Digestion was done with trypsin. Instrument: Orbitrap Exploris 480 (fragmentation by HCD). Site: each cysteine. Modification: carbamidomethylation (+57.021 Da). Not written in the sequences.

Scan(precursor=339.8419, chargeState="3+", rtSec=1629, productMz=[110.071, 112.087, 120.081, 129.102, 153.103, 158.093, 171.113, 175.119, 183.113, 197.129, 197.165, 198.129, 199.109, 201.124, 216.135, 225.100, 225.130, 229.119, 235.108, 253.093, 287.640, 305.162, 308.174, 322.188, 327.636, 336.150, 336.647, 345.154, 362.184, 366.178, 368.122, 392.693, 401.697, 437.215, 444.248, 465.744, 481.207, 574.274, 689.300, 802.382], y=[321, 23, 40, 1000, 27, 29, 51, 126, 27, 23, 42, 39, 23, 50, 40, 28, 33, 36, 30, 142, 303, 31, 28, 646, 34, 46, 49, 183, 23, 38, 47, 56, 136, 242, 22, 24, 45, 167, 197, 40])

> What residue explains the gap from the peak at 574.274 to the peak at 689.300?
For a gap of 115.026, the match is aspartate (D), with residue mass 115.027.

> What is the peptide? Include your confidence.
SKLDHDFR
Posterior probability: 99%
Close rivals: none found

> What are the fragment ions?
imm(H) = 110.071; imm(R-17) = 112.087; imm(F) = 120.081; y1-17 = 158.093; y1 = 175.119; b2-17 = 199.109; internal LD-28 = 201.124; b2 = 216.135; internal DH-28 = 225.100; internal LD = 229.119; internal DH = 253.093; y4^2+ = 287.640; y2-17 = 305.162; y2 = 322.188; y5-18^2+ = 336.150; y5^2+ = 345.154; internal LDH = 366.178; internal DHD = 368.122; y6-18^2+ = 392.693; y6^2+ = 401.697; y3 = 437.215; b4 = 444.248; y7^2+ = 465.744; internal LDHD = 481.207; y4 = 574.274; y5 = 689.300; y6 = 802.382

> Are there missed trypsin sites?
The count is 1, after K2.

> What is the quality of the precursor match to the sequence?
Compared with the calculated m/z (339.8419), the error amounts to -0.1 ppm.